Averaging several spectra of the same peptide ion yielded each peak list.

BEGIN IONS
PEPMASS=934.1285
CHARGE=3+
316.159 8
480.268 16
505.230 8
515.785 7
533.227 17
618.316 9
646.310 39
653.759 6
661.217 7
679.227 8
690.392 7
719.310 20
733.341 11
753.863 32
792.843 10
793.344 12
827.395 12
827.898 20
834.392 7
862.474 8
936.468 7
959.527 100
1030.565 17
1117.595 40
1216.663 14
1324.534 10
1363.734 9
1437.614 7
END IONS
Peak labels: 480.268 = y9++ | 505.230 = a6 | 515.785 = y10++ | 533.227 = b6 | 618.316 = a7 | 646.310 = b7 | 690.392 = y6 | 733.341 = b8 | 834.392 = b9 | 862.474 = y8 | 959.527 = y9 | 1030.565 = y10 | 1117.595 = y11 | 1216.663 = y12 | 1324.534 = b13 | 1363.734 = y13 | 1437.614 = b14
Top hit: GAAEGFISTDC(+57.02)SQIFVSAPTASELLTK
Chance of being right: 90%
Modified residues: carbamidomethylation on C11 | Molecular formula: C122H194N30O43S | Explained intensity: 69% | Order not shown by the fragments: G1-F6, D10-Q13, T20-A21, S22-K27

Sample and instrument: Species of origin: Zea mays. Fragmented using CID.